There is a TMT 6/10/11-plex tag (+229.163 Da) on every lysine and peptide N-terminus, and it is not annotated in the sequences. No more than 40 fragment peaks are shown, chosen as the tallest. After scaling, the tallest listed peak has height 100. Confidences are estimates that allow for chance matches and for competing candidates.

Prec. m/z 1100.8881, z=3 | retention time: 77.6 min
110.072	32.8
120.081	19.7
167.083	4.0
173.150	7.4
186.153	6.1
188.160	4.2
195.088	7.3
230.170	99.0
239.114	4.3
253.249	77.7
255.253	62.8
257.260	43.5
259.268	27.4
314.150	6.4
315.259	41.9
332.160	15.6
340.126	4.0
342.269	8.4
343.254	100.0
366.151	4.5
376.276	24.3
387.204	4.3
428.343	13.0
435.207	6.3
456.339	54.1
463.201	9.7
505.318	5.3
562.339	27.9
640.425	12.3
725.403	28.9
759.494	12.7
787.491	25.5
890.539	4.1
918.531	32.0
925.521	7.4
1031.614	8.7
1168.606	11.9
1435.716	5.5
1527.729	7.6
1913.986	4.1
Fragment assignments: 110.072 (H immonium), 120.081 (F immonium), 195.088 (HG internal), 230.170 (tag ion), 239.114 (TH internal), 314.150 (PSF-H2O internal), 315.259 (a1), 332.160 (PSF internal), 343.254 (b1), 366.151 (SFM internal), 376.276 (y1), 428.343 (a2), 456.339 (b2), 463.201 (PSFM internal), 505.318 (y2), 562.339 (y3), 640.425 (b4), 725.403 (y4), 759.494 (a5), 787.491 (b5), 890.539 (a6), 918.531 (b6), 925.521 (y6), 1031.614 (b7), 1168.606 (y9), 1527.729 (y13)
Proposed peptides:
#1 IIPSFMIQGGDFTHGNGMGGESIYGEK, 0.99
Mods: only the fixed ones | Matched intensity: 70% | Bonds covered: 13 of 26 | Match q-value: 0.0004 | Organism: Pisum sativum | Observed mass: 3299.642 Da

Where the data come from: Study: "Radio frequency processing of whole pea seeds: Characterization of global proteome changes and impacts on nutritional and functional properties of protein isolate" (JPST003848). Organism of origin: Lathyrus oleraceus subsp. oleraceus. Experimental condition: material: seed protein isolate. Protease used: trypsin. The data come from Q Exactive.